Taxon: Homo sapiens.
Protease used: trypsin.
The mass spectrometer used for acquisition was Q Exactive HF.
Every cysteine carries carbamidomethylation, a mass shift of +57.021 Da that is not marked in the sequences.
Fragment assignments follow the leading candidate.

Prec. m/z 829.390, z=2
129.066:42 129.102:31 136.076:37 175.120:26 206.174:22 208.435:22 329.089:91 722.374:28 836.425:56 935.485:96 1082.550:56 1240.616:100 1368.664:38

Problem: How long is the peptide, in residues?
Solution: Length: 15 residues.

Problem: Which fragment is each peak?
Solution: 175.120 y1 +R, 722.374 y6, 935.485 y8 +VN, 1082.550 y9 +F, 1240.616 y11 +GT, 1368.664 y13 +GA, 329.089 b3-H2O, 129.066 internal-GA

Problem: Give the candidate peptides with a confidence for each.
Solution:
  ECGAGTFVNFASLER 99%

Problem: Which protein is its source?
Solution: Receptor-type tyrosine-protein phosphatase O (PTPRO, Q16827), residues 854 to 868.

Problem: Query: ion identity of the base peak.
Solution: The peak at m/z 1240.616 is the ion y11, which here means the last 11 residues (GTFVNFASLER), charge 1+.

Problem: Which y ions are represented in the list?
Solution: y1, y6, y8, y9, y11 and y13.

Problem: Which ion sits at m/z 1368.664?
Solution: Peak at m/z 1368.664, assigned y13: the last 13 residues (GAGTFVNFASLER), charge 1+.